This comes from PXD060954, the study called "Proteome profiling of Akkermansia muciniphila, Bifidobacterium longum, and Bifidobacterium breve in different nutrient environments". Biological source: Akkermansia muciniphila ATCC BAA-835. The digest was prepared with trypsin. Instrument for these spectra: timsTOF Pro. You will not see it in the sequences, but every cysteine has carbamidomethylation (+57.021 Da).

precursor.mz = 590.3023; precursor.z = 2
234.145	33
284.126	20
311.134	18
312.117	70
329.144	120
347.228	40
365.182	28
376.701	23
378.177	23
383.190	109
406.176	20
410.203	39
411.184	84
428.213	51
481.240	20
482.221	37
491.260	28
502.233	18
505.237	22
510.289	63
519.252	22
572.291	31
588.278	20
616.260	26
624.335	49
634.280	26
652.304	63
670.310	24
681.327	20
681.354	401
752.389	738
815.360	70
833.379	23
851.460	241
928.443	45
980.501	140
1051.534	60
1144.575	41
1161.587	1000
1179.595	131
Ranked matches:
  QAEVAGNYLSK | almost certain
Modified residues: none | Formula: C51H82N14O18 | Calculated monoisotopic mass: 1178.5932 Da | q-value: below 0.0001 | Source protein: Single-stranded DNA-binding protein (Amuc_1863, B2UN66) | Protein positions: 61-71 | Protein's organism: Akkermansia muciniphila | Neutral mass: 1178.590 Da
Marked peaks:
- 234.145: y2
- 347.228: y3
- 510.289: y4
- 624.335: y5
- 681.354: y6
- 752.389: y7
- 376.701: y7(2+)
- 851.460: y8
- 980.501: y9
- 1051.534: y10
- 329.144: b3
- 428.213: b4
- 670.310: b7
- 833.379: b8
- 311.134: b3-18
- 312.117: b3-17
- 410.203: b4-18
- 411.184: b4-17
- 481.240: b5-18
- 482.221: b5-17
- 652.304: b7-18
- 815.360: b8-18
- 928.443: b9-18
- 1179.595: precursor